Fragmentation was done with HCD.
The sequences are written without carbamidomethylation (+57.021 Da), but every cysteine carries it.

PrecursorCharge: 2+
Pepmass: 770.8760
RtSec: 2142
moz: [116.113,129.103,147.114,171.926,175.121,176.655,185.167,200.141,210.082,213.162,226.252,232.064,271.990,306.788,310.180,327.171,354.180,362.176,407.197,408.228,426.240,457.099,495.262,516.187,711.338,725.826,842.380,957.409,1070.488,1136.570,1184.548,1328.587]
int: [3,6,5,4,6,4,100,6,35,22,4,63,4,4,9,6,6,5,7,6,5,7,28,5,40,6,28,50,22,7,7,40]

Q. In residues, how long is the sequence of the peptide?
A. It has 14 residues.

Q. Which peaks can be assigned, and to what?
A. 147.114 (y1 +K); 310.180 (y2 +Y); 495.262 (y4 +AN); 711.338 (y6 +SE); 842.380 (y7 +M); 957.409 (y8 +D); 1070.488 (y9 +L); 1328.587 (y12 +GSN); 213.162 (b2 +VI); 129.103 (y1-18); 407.197 (y3-17); 185.167 (a2)

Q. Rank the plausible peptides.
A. {"VIGSNLDMSEANYK": "confident"}

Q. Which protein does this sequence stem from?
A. Protein furry homolog-like (FRYL, O94915), residues 2965 to 2978.

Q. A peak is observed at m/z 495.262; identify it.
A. mz=495.262; ion=y4; description=the last 4 residues (ANYK), charge 1+